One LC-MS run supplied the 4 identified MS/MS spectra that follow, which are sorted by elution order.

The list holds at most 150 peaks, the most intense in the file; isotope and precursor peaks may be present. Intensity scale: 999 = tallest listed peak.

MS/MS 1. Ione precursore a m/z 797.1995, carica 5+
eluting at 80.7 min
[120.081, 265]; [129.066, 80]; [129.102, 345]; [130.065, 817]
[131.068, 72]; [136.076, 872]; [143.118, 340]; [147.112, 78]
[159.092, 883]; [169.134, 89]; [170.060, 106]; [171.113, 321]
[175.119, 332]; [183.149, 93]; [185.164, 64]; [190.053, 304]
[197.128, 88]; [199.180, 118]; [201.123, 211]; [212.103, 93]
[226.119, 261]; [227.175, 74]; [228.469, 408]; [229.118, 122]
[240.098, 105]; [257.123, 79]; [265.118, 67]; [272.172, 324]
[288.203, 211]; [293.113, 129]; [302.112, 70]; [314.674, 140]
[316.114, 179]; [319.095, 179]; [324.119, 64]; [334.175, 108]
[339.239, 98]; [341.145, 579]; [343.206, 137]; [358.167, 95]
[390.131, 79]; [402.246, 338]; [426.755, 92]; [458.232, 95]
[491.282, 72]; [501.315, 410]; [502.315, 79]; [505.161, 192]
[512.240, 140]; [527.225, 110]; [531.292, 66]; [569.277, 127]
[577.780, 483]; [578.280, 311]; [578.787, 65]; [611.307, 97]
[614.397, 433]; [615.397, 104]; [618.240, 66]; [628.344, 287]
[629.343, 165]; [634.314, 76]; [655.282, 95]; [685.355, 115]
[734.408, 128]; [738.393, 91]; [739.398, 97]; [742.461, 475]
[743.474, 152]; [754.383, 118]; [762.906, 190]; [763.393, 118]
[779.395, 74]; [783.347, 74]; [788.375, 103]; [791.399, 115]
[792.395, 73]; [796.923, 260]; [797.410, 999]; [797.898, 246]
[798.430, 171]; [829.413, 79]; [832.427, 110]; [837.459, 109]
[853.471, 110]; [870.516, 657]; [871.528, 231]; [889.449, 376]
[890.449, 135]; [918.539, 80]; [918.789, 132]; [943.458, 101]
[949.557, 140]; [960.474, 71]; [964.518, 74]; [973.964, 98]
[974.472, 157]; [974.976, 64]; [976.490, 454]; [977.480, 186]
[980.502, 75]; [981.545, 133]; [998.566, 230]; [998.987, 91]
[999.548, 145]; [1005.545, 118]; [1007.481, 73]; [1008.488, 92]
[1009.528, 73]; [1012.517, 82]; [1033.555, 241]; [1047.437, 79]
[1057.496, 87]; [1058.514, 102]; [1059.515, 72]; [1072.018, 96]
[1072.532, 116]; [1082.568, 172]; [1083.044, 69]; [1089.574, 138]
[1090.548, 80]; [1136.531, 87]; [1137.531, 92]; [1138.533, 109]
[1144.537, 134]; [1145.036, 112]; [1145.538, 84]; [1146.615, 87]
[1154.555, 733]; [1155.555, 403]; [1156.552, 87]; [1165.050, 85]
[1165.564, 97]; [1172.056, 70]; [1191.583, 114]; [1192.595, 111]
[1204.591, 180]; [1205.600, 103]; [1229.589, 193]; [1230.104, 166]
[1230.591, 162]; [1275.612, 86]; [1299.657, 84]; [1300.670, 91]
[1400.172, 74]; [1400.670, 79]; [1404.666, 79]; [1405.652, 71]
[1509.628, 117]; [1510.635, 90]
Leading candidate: VAYEGSDSEKGEGAEPLKVPVWEPQDWQQQLVNIR (confidence 99%)
Modifications: none
Precursor mass error: +1.7 ppm
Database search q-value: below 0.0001
Measured neutral mass: 3980.961 Da
Order not shown by the fragments: V1-A2, E4-G13, A14-E15, P16-V19, P20-V21, P24-Q25, D26-W27
Ion assignments: 136.076 is imm Y | 143.118 is a2 | 159.092 is imm W | 171.113 is b2 | 175.119 is y1 | 288.203 is y2 | 334.175 is b3 | 339.239 is internal-PLK | 341.145 is internal-PQD | 402.246 is y3 | 491.282 is y8-NH3++ | 501.315 is y4 | 502.315 is y4 isotope | 527.225 is internal-PQDW | 614.397 is y5 | 615.397 is y5 isotope | 655.282 is b13++ | 742.461 is y6 | 754.383 is y12-NH3++ | 762.906 is y12++ | 870.516 is y7 | 973.964 is b19++ | 974.472 is b19++ isotope | 974.976 is b19++ 2nd isotope | 981.545 is y8-NH3 | 998.566 is y8 | 1009.528 is y16-H2O++ | 1072.018 is b21++ | 1165.050 is b22++ | 1229.589 is b23++ | 1299.657 is y10 | 1300.670 is y10 isotope | 1509.628 is b15 | 1510.635 is b15 isotope

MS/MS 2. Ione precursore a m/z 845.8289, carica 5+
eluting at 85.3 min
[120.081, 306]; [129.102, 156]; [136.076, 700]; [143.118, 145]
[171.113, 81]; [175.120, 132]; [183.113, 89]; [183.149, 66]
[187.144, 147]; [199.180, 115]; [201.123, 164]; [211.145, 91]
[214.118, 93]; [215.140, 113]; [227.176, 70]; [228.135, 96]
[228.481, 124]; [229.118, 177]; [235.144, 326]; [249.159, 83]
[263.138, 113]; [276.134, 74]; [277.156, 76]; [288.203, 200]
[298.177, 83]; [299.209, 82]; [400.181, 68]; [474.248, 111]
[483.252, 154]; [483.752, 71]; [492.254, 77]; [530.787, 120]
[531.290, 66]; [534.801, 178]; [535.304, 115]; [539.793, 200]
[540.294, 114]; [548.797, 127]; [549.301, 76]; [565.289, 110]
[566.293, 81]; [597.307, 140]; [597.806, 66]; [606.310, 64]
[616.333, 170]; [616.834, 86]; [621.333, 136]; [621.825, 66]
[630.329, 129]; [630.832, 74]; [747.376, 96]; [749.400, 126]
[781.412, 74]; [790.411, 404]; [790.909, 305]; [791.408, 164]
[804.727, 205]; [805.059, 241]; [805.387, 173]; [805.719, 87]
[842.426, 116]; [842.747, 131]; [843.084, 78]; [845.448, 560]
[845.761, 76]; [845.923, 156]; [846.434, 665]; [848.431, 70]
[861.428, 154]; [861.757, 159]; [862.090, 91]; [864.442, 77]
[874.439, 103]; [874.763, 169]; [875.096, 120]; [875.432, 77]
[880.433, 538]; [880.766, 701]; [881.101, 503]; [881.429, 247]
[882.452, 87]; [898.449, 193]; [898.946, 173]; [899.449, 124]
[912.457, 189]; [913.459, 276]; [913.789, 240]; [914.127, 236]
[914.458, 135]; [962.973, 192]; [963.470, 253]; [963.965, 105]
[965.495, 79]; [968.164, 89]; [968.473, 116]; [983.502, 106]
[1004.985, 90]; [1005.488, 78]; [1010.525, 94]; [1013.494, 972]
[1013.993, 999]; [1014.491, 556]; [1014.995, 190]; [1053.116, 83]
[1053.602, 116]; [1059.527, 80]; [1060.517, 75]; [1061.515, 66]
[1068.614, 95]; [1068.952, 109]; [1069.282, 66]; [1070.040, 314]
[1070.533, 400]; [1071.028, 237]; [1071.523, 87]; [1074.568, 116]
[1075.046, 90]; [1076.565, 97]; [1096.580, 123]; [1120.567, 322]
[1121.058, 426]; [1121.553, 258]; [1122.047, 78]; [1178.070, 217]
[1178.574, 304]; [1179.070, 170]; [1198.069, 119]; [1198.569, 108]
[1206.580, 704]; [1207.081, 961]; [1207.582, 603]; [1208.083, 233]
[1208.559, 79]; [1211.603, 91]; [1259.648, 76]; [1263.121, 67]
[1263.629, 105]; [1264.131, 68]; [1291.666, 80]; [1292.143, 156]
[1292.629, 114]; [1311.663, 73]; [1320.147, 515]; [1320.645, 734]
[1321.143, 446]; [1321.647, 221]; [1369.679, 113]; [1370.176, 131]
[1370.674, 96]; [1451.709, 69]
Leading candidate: LDPPEDKTITTLYVGGLGDTITETDLRNHFYQFGEIR (confidence 99%)
Modifications: none
Precursor mass error: +1.6 ppm
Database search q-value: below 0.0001
Measured neutral mass: 4224.108 Da
Order not shown by the fragments: L1-D2, P3-T11, L12-Y13, T24-D25, L26-N28, F33-E35
Ion assignments: 120.081 is imm F | 136.076 is imm Y | 143.118 is internal-GL-CO | 171.113 is internal-GL | 175.120 is y1 | 187.144 is internal-TI-CO | 201.123 is a2 | 214.118 is internal-VGG | 215.140 is internal-TI | 228.135 is internal-GGL | 229.118 is b2 | 235.144 is internal-YV-CO | 249.159 is internal-LY-CO | 263.138 is internal-YV | 276.134 is internal-QF | 277.156 is internal-LY | 288.203 is y2 | 298.177 is a3 | 597.307 is b11-H2O++ | 597.806 is b11-H2O++ isotope | 606.310 is b11++ | 621.333 is y5 | 747.376 is y18+++ | 749.400 is y6 | 781.412 is y12-H2O++ | 790.411 is y12++ | 790.909 is y12++ isotope | 791.408 is y12++ 2nd isotope | 804.727 is y20+++ | 805.059 is y20+++ isotope | 805.387 is y20+++ 2nd isotope | 805.719 is y20+++ 3rd isotope | 842.426 is y21+++ | 861.428 is y22+++ | 861.757 is y22+++ isotope | 862.090 is y22+++ 2nd isotope | 880.433 is y23+++ | 880.766 is y23+++ isotope | 881.101 is y23+++ 2nd isotope | 881.429 is y23+++ 3rd isotope | 898.449 is y14++ | 898.946 is y14++ isotope | 899.449 is y14++ 2nd isotope | 912.457 is y7 | 913.459 is y24+++ | 913.789 is y24+++ isotope | 914.127 is y24+++ 2nd isotope | 914.458 is y24+++ 3rd isotope | 962.973 is y15++ | 963.470 is y15++ isotope | 963.965 is y15++ 2nd isotope | 1004.985 is y16-NH3++ | 1005.488 is y16-NH3++ isotope | 1010.525 is b28+++ | 1013.494 is y16++ | 1013.993 is y16++ isotope | 1014.491 is y16++ 2nd isotope | 1014.995 is y16++ 3rd isotope | 1059.527 is y8 | 1070.040 is y17++ | 1070.533 is y17++ isotope | 1071.028 is y17++ 2nd isotope | 1071.523 is y17++ 3rd isotope | 1120.567 is y18++ | 1178.070 is y19++ | 1178.574 is y19++ isotope | 1179.070 is y19++ 2nd isotope | 1198.069 is y20-NH3++ | 1198.569 is y20-NH3++ isotope | 1206.580 is y20++ | 1207.081 is y20++ isotope | 1207.582 is y20++ 2nd isotope | 1208.083 is y20++ 3rd isotope | 1211.603 is b11 | 1263.121 is y21++ | 1263.629 is y21++ isotope | 1264.131 is y21++ 2nd isotope | 1320.147 is y23++ | 1320.645 is y23++ isotope | 1321.143 is y23++ 2nd isotope | 1321.647 is y23++ 3rd isotope | 1369.679 is y24++ | 1370.176 is y24++ isotope | 1370.674 is y24++ 2nd isotope

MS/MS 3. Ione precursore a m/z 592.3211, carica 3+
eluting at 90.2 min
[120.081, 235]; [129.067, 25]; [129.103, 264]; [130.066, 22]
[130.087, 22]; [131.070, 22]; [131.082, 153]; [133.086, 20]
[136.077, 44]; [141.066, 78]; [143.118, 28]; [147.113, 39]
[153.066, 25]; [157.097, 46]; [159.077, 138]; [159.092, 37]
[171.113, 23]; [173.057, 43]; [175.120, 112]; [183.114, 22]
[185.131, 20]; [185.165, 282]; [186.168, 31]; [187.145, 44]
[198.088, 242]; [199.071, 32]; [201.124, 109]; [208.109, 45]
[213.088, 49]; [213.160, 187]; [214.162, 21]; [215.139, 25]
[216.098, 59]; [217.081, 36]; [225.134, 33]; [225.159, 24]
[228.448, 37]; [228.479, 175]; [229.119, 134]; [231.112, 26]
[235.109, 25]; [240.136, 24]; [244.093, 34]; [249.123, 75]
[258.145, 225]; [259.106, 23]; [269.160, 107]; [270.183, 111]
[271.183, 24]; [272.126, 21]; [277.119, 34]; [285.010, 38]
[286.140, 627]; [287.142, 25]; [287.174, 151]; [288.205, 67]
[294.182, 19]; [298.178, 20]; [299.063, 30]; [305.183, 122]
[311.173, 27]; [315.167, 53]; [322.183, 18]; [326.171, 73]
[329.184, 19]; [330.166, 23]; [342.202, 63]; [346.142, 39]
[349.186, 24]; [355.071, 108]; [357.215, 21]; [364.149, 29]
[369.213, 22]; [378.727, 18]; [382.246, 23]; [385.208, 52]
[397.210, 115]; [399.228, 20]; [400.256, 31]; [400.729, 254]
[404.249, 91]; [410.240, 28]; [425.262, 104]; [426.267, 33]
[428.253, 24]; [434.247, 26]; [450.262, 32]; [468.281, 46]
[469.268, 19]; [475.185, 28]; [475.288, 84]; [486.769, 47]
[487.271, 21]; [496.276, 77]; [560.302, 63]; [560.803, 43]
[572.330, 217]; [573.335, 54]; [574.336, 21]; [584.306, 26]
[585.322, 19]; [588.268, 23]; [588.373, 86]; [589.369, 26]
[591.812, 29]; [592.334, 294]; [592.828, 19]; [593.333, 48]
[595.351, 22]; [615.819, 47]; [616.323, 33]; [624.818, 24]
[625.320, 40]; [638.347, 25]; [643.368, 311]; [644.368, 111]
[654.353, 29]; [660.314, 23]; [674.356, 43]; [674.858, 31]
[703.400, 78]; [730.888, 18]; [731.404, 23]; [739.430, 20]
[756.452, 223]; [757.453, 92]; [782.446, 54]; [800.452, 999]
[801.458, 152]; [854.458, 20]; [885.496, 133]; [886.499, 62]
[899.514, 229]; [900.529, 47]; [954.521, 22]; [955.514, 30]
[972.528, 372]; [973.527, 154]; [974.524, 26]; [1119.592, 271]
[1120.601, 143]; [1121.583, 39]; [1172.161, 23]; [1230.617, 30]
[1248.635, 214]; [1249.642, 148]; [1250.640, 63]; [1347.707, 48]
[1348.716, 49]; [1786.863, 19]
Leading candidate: GTGVLVEFSELAFHLR (confidence 99%)
Modifications: none
Precursor mass error: +0.1 ppm
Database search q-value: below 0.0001
Measured neutral mass: 1773.941 Da
Order not shown by the fragments: G1-T2
Ion assignments: 120.081 is imm F | 131.082 is a2 | 141.066 is b2-H2O | 159.077 is b2 | 175.120 is y1 | 198.088 is b3-H2O | 216.098 is b3 | 240.136 is internal-TGV-H2O | 258.145 is internal-TGV | 270.183 is internal-GVL | 271.183 is internal-GVL isotope | 287.174 is a4 | 288.205 is y2 | 315.167 is b4 | 330.166 is internal-SEL | 342.202 is internal-LVE | 346.142 is internal-EFS-H2O | 364.149 is internal-EFS | 378.727 is y6++ | 400.256 is a5 | 410.240 is b5-H2O | 425.262 is y3 | 426.267 is y3 isotope | 428.253 is b5 | 434.247 is y7-H2O++ | 486.769 is y8++ | 487.271 is y8++ isotope | 560.302 is y9++ | 560.803 is y9++ isotope | 572.330 is y4 | 573.335 is y4 isotope | 574.336 is y4 2nd isotope | 615.819 is y10-H2O++ | 616.323 is y10-H2O++ isotope | 624.818 is y10++ | 638.347 is b7-H2O | 643.368 is y5 | 644.368 is y5 isotope | 674.356 is y11++ | 674.858 is y11++ isotope | 739.430 is y6-NH3 | 756.452 is y6 | 757.453 is y6 isotope | 885.496 is y7 | 886.499 is y7 isotope | 954.521 is y8-H2O | 972.528 is y8 | 973.527 is y8 isotope | 974.524 is y8 2nd isotope | 1119.592 is y9 | 1120.601 is y9 isotope | 1230.617 is y10-H2O | 1248.635 is y10 | 1249.642 is y10 isotope | 1250.640 is y10 2nd isotope | 1347.707 is y11 | 1348.716 is y11 isotope

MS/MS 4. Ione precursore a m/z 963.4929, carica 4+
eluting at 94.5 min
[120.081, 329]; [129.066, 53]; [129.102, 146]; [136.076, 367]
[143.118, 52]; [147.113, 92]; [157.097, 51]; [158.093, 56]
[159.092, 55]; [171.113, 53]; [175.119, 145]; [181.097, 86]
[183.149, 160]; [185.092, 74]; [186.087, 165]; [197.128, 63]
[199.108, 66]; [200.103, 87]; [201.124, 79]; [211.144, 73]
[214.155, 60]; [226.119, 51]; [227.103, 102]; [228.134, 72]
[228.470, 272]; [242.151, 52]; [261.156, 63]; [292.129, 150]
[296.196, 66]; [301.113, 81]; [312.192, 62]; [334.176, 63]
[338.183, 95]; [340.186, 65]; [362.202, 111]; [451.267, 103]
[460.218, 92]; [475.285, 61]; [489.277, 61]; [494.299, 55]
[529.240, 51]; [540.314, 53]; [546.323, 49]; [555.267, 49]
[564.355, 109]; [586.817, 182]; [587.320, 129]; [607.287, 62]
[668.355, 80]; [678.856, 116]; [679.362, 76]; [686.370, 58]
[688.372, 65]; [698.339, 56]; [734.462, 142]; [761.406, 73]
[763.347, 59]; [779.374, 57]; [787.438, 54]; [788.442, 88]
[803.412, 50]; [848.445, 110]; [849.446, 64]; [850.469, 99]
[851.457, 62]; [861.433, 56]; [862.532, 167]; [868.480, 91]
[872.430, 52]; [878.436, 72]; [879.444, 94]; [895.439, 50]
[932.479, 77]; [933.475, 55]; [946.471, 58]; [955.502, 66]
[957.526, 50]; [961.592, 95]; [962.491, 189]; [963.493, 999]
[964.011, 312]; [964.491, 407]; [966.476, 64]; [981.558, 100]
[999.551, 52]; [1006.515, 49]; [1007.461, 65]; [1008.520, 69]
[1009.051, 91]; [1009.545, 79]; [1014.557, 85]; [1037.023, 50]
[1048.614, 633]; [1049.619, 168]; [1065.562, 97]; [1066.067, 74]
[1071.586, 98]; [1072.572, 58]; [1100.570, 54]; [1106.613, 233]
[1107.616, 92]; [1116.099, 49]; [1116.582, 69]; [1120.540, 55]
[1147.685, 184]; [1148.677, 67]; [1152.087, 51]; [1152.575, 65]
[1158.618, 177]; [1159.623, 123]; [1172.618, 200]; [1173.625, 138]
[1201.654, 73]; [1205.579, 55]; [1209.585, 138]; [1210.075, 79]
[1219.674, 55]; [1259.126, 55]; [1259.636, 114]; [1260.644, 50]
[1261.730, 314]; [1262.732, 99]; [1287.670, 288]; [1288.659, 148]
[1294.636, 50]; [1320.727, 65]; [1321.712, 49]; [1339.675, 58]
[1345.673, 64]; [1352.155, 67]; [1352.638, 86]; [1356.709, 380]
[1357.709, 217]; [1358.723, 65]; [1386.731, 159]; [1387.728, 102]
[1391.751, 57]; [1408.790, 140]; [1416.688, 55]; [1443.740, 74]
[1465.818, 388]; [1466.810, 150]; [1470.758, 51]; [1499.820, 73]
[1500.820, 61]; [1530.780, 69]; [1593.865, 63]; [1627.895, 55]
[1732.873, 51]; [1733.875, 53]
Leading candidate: ISLPITSSSLPTFNFSSPEITTSSPSPINSSQALTNK (confidence 90%)
Modifications: none
Precursor mass error: -2.6 ppm
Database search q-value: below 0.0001
Measured neutral mass: 3849.942 Da
Order not shown by the fragments: I1-S2, L3-L10, P11-I20, P27-N29, S31-Q32
Ion assignments: 120.081 is imm F | 129.102 is y1-H2O | 147.113 is y1 | 201.124 is b2 | 261.156 is y2 | 296.196 is b3-H2O | 312.192 is internal-PIT | 340.186 is internal-PEI | 362.202 is y3 | 460.218 is internal-PTFN | 475.285 is y4 | 546.323 is y5 | 586.817 is y11++ | 587.320 is y11++ isotope | 607.287 is internal-PTFNF | 678.856 is y13++ | 679.362 is y13++ isotope | 761.406 is y7 | 848.445 is y8 | 849.446 is y8 isotope | 868.480 is b9-H2O | 963.493 is parent++++ | 981.558 is b10-H2O | 999.551 is b10 | 1172.618 is y11 | 1173.625 is y11 isotope | 1259.636 is y12 | 1260.644 is y12 isotope | 1339.675 is y13-NH3 | 1356.709 is y13 | 1357.709 is y13 isotope | 1358.723 is y13 2nd isotope | 1443.740 is y14 | 1530.780 is y15 | 1732.873 is y17 | 1733.875 is y17 isotope
Likely co-fragmented peptide: GLYQGFNVSVQGIIIYR (2+), giving 171.113 is b2 | 175.119 is y1 | 334.176 is b3 | 338.183 is y2 | 451.267 is y3 | 1048.614 is y9 | 1147.685 is y10 | 1261.730 is y11 | 1408.790 is y12 | 1465.818 is y13 | 1593.865 is y14

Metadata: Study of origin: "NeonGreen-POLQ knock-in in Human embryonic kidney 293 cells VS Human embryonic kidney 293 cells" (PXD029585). Species sampled: Homo sapiens. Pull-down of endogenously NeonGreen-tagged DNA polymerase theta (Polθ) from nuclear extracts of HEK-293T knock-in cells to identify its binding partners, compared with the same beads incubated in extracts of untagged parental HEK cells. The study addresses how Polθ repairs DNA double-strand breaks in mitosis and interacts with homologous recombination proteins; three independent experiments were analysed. Sample conditions: strain: HEK-293T; material: nuclear extract; extract: mNeonGreen-Trap immunoprecipitation. Enzyme: trypsin. Acquisition details: instrument Orbitrap Exploris 480, fragmentation HCD.